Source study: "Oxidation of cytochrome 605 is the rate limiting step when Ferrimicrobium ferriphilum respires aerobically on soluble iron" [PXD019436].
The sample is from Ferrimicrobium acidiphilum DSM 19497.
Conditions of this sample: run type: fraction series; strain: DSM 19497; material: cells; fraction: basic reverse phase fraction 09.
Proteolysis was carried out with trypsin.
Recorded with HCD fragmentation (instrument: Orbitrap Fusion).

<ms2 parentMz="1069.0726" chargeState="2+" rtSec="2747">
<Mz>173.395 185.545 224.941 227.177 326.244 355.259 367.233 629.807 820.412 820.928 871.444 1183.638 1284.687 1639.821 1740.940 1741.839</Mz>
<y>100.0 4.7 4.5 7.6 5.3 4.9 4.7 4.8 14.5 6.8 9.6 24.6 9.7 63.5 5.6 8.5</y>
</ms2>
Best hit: LLVATPEETPIEEALDLAGR [0.90]
Formula: C94H157N23O33
Mass error: -0.4 ppm
Matched intensity: 45%
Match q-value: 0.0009
From protein: Arsenical pump-driving ATPase (arsA3, A0A0D8FSW4)
Location: 184-203
Taxon: Ferrimicrobium acidiphilum
Measured neutral mass: 2136.131 Da
Order taken from the database: A4-T5, P6-E8, P10-R20
Peak identities: 1639.821: y15; 1183.638: y11; 820.412: y15 2+; 1284.687: y12; 227.177: b2; 326.244: b3